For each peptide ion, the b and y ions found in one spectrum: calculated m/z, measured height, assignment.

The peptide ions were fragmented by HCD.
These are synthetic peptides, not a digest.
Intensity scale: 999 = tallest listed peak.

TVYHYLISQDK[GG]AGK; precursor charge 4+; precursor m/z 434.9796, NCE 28
[147.113, 270] y1
[201.123, 519] b2
[204.134, 589] y2
[251.126, 30] b4(2+)
[259.158, 30] y4(2+)
[275.171, 999] y3
[316.672, 40] y5(2+)
[332.658, 40] b5(2+)
[380.701, 60] y6(2+)
[389.200, 180] b6(2+)
[424.217, 180] y7(2+)
[445.742, 30] b7(2+)
[480.759, 100] y8(2+)
[488.249, 110] b11(3+)
[489.258, 70] b8(2+)
[501.246, 240] b4
[512.932, 130] y12(3+)
[517.309, 460] y4
[537.301, 20] y9(2+)
[545.954, 30] y13(3+)
[618.833, 20] y10(2+)
[632.336, 839] y5
[664.309, 290] b5
[687.362, 100] y11(2+)
[760.395, 270] y6
[777.393, 639] b6
[847.427, 430] y7
[890.477, 190] b7
[960.511, 100] y8
[977.509, 30] b8

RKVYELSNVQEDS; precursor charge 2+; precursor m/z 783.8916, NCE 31
[106.050, 140] y1
[221.077, 310] y2
[285.203, 80] b2
[350.119, 80] y3
[384.272, 220] b3
[478.178, 260] y4
[495.772, 360] b8(2+)
[545.306, 420] b9(2+)
[547.335, 100] b4
[609.336, 529] b10(2+)
[673.857, 260] b11(2+)
[676.378, 430] b5
[731.370, 500] b12(2+)
[789.462, 420] b6
[876.494, 220] b7
[990.537, 639] b8
[1089.605, 999] b9
[1217.664, 509] b10
[1346.706, 100] b11

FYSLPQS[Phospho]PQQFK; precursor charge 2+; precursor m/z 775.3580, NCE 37
[147.113, 320] y1
[294.181, 210] y2
[311.139, 999] b2
[398.171, 609] b3
[422.240, 300] y3
[520.234, 290] y8(2+)
[550.298, 80] y4
[647.351, 869] y5
[814.349, 70] y6
[1039.461, 330] y8

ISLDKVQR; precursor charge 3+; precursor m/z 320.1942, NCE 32
[175.119, 789] y1
[201.123, 230] b2
[265.674, 100] y4(2+)
[303.178, 350] y2
[323.188, 80] y5(2+)
[379.730, 70] y6(2+)
[402.246, 739] y3
[530.341, 789] y4
[645.368, 999] y5

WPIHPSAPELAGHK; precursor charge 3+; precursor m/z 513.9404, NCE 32
[147.113, 150] y1
[206.619, 20] y4(2+)
[263.161, 140] y5(2+)
[284.139, 80] b2
[284.172, 160] y2
[341.193, 260] y3
[359.687, 90] b6(2+)
[376.208, 999] y7(2+)
[395.206, 40] b7(2+)
[397.223, 70] b3
[411.727, 60] y8(2+)
[412.230, 659] y4
[503.769, 350] y10(2+)
[508.253, 360] b9(2+)
[525.314, 749] y5
[534.282, 200] b4
[572.299, 490] y11(2+)
[628.841, 40] y12(2+)
[654.357, 420] y6
[677.367, 789] y13(2+)
[718.367, 40] b6
[751.410, 789] y7
[789.404, 200] b7
[822.447, 150] y8
[909.479, 160] y9
[1006.532, 909] y10
[1015.500, 70] b9
[1143.591, 50] y11
[1256.642, 20] b12

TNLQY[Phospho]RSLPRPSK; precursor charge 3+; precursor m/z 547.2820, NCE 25
[147.113, 30] y1
[216.098, 330] b2
[292.679, 60] y5(2+)
[329.182, 50] b3
[331.198, 40] y3
[470.788, 10] y8(2+)
[472.205, 40] b7(2+)
[528.747, 60] b8(2+)
[584.352, 280] y5
[592.303, 170] y9(2+)
[655.324, 60] b10(2+)
[656.332, 420] y10(2+)
[712.874, 999] y11(2+)
[747.367, 40] b12(2+)
[769.896, 220] y12(2+)
[1056.487, 20] b8

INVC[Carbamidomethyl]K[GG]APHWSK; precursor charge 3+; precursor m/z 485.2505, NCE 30
[147.113, 150] y1
[228.134, 639] b2
[234.145, 270] y2
[327.203, 120] b3
[327.672, 90] y5(2+)
[363.190, 40] y6(2+)
[420.224, 320] y3
[484.259, 170] y7(2+)
[557.283, 240] y4
[564.274, 999] y8(2+)
[613.809, 759] y9(2+)
[654.336, 859] y5
[670.830, 569] y10(2+)
[725.373, 480] y6
[800.408, 30] b6
[967.511, 280] y7
[1127.542, 300] y8

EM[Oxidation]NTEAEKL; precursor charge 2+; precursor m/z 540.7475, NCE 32
[132.102, 350] y1
[260.197, 999] y2
[277.085, 290] b2
[345.687, 40] y6(2+)
[389.239, 320] y3
[391.128, 60] b3
[460.277, 689] y4
[476.226, 100] y8(2+)
[492.176, 50] b4
[589.319, 519] y5
[690.367, 420] y6
[692.256, 50] b6
[804.410, 949] y7